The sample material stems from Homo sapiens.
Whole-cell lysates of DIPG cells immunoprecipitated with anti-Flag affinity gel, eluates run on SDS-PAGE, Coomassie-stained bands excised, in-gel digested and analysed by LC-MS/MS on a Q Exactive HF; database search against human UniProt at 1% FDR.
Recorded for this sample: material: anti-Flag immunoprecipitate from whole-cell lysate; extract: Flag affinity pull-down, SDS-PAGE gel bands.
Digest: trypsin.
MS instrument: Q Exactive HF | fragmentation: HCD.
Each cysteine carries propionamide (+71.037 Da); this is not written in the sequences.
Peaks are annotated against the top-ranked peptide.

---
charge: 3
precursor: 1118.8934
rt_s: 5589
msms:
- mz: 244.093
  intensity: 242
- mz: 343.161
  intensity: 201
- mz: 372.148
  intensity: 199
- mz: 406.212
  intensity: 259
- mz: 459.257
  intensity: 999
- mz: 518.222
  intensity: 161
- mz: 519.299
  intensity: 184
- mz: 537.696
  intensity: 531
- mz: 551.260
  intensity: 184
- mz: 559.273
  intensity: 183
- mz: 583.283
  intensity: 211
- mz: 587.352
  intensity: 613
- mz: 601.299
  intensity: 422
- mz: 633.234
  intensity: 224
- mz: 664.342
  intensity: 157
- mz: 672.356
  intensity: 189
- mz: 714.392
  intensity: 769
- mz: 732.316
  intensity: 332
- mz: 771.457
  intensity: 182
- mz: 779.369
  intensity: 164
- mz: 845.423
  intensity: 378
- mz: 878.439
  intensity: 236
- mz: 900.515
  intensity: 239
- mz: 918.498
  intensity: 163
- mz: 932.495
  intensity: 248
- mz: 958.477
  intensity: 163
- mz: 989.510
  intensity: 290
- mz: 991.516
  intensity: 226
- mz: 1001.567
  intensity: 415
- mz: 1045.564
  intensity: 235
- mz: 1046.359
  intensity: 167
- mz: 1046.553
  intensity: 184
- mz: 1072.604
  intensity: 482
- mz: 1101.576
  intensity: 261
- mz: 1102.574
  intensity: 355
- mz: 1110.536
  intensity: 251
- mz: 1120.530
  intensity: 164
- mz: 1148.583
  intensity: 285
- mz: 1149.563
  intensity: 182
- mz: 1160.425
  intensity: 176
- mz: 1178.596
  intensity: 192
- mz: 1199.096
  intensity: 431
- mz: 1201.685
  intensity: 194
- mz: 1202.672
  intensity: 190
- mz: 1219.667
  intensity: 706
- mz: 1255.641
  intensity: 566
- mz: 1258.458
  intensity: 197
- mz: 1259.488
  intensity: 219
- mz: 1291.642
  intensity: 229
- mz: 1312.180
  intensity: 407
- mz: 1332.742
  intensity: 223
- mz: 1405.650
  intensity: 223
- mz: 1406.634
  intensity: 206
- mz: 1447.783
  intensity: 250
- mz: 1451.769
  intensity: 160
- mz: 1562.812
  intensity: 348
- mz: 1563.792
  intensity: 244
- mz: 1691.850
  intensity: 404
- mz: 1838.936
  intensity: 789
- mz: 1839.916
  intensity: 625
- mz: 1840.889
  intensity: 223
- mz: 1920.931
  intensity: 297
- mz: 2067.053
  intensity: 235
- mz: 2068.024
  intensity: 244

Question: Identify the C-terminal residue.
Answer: Lysine, symbol K.

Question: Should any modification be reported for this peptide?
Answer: Modifications to report: none.

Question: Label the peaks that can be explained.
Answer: 244.093 (b3-H2O+); 343.161 (int. QDV); 372.148 (b4-H2O+); 459.257 (y4+); 518.222 (b5+); 587.352 (y5+); 732.316 (b7+); 900.515 (y8+); 958.477 (b9+); 1001.567 (y9+); 1072.604 (y10+); 1148.583 (y20++); 1199.096 (y21++); 1219.667 (y11+); 1255.641 (y22++); 1312.180 (y23++); 1332.742 (y12+); 1447.783 (y13+); 1562.812 (y14+); 1691.850 (y15+); 1838.936 (y16+); 2067.053 (y18+)

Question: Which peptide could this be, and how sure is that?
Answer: SSSQQDVILTTQDIFEDDIFATEAIKPSQK - 0.99